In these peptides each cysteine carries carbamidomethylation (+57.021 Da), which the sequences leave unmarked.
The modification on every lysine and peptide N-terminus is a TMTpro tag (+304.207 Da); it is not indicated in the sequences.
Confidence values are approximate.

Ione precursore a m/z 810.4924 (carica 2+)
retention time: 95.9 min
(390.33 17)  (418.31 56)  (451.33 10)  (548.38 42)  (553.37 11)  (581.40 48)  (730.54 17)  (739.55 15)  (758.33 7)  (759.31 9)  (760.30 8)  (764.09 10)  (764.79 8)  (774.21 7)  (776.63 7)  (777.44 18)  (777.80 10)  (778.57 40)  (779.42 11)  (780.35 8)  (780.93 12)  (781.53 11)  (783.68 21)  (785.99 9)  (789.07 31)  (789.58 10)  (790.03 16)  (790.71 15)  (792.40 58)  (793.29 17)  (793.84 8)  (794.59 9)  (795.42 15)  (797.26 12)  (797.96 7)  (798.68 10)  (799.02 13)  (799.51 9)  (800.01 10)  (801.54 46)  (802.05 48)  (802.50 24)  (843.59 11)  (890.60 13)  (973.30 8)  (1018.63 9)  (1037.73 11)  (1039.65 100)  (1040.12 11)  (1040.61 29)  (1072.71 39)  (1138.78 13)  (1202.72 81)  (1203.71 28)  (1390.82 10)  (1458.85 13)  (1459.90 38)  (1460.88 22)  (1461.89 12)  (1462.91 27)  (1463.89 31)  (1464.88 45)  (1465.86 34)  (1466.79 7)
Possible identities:
#1 LYPVLQQSLVR - 98%
Matched intensity: 33% | Bonds covered: 5 of 10 | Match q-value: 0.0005 | Species: Homo sapiens | Neutral mass: 1618.970 Da
Fragment assignments:
ion	m/z
y6	730.54
y7	843.59
y9	1039.65
y10	1202.72
b1	418.31
b2	581.40
b4	777.44
b5	890.60
b6	1018.63
a1	390.33
a2	553.37
p-H2O^2+	801.54
y10 isotope	1203.71

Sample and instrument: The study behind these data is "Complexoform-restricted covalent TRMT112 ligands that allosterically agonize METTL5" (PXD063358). The sample material stems from Homo sapiens. Proteins were proteolysed with trypsin. Method used for fragmentation: CID. Fragment masses are of low resolution, good to about 0.5 m/z.